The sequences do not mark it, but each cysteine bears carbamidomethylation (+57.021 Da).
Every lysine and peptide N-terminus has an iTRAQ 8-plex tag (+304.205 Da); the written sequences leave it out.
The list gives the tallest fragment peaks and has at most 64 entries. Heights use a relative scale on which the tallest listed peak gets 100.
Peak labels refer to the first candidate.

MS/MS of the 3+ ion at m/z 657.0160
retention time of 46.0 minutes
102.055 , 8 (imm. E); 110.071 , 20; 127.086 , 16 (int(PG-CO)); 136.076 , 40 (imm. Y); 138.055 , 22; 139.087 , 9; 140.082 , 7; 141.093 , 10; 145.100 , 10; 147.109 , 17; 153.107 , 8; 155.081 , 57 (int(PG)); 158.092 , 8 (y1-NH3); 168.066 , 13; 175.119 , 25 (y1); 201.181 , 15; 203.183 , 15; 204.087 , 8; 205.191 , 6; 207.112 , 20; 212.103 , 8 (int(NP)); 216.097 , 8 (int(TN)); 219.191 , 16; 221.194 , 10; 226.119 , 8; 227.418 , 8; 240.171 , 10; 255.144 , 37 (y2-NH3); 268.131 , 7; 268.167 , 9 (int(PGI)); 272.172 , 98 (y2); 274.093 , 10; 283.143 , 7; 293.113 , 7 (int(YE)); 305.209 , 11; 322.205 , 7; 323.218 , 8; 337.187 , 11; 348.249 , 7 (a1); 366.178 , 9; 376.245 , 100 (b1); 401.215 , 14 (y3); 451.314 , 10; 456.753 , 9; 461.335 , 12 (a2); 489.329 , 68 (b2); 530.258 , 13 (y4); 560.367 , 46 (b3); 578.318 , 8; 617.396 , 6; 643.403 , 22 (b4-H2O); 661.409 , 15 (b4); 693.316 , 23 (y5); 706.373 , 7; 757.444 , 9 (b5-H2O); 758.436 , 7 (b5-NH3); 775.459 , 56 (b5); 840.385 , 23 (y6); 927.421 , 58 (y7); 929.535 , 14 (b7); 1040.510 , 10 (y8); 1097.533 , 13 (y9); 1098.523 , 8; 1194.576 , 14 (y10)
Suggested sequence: ALATNPGISFYEEPR
Confidence: secure, 99%
Also possible: -
Mods: only the fixed ones | Formula: C82[13C]7H137N22[15N]O27 | Error: +0.1 ppm | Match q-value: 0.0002

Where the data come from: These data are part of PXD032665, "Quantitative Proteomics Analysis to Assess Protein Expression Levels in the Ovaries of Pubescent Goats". Species of origin: Capra hircus. Cleavage enzyme: trypsin. Mass spectrometer: Q Exactive HF.